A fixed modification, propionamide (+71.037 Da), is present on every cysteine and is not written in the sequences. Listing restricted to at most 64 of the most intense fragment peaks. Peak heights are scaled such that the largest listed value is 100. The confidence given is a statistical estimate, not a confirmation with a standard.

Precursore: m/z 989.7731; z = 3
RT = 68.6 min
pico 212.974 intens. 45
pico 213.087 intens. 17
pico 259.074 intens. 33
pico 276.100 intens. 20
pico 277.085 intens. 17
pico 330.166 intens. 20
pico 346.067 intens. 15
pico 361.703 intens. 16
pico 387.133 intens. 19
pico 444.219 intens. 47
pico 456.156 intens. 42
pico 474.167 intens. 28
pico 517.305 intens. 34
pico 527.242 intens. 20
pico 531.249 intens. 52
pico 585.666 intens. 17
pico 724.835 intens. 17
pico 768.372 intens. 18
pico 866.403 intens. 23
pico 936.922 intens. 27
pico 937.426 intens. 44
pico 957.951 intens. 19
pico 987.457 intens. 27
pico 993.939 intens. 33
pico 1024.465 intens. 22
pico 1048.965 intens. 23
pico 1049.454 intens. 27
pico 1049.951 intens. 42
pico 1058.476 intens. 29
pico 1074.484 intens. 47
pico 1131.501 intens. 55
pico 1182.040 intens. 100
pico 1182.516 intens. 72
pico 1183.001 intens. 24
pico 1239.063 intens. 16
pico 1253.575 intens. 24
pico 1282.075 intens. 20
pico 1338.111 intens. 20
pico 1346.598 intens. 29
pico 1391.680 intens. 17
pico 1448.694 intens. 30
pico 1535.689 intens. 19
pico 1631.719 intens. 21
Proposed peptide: EM(+15.99)QSLTFQNCYSGGFLSHW(+31.99)DQLTR
ID confidence: 85%
Mods: oxidation on M2 and dioxidation on W19
Elemental formula: C128H187N35O43S2
Matched intensity: 56%
Assigned peaks: y4 at 517.305 | y7 +HW(+31.99)D at 987.457 | y8 +S at 1074.484 | y11 +GFL at 1391.680 | y12 +G at 1448.694 | y12²⁺ at 724.835 | y13²⁺ +S at 768.372 | y15²⁺ +CY at 936.922 | y16²⁺ +N at 993.939 | y18²⁺ +FQ at 1131.501 | y19²⁺ +T at 1182.040 | y21²⁺ +SL at 1282.075 | b2 +EM(+15.99) at 277.085 | b22²⁺ at 1346.598 | y17-H2O²⁺ at 1048.965 | y17-NH3²⁺ at 1049.454 | b2-CH4SO at 213.087 | b2-H2O at 259.074 | b3-H2O at 387.133 | b4-H2O at 474.167 | M(+15.99)Q internal at 276.100 | y15²⁺ M+1 at 937.426 | y17-NH3²⁺ M+1 at 1049.951

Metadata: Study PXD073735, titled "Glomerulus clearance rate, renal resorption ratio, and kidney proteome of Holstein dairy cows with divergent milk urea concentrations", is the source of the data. Sample origin: Bos taurus. Sample conditions: strain: German Holstein; material: kidney cortex and medulla; medium: total mixed ration, 15% crude protein. Digest: trypsin. MS used: Q Exactive HF.